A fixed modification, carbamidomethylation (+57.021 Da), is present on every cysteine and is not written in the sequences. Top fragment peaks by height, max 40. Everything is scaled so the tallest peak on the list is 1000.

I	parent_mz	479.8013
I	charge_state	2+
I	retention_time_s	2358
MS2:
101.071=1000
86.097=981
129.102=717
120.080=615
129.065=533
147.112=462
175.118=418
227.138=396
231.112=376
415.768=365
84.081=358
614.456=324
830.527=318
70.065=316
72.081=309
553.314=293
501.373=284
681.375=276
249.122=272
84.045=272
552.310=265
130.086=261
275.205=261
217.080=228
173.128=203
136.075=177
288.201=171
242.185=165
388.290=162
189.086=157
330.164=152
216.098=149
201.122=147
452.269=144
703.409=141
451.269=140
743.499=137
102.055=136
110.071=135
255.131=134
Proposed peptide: GASEIILKK, probability 0.50 / GASEILLKK, probability 0.50
Mass alone cannot separate the I and L versions.
Marked peaks (top candidate): 147.112 [y(1) +K], 275.205 [y(2) +K], 388.290 [y(3) +L], 501.373 [y(4) +I], 614.456 [y(5) +I], 743.499 [y(6) +E], 830.527 [y(7) +S], 415.768 [y(7)^2+], 129.065 [b(2) +GA], 216.098 [b(3) +S], 129.102 [y(1)-H2O], 130.086 [y(1)-NH3], 101.071 [a(2)], 189.086 [internal-SE-CO], 217.080 [internal-SE], 242.185 [internal-LK], 330.164 [internal-SEI], 84.045 [imm(E-H2O)], 84.081 [imm(K-NH3)], 86.097 [imm(L/I)], 102.055 [imm(E)]

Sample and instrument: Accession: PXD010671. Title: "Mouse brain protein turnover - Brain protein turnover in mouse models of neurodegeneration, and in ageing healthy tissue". The sample analysed here came from Mus musculus. Sample conditions: medium: heavy lysine (13C6-lysine) diet. Proteolysis was carried out with trypsin. How were the spectra acquired? On Q Exactive, using HCD.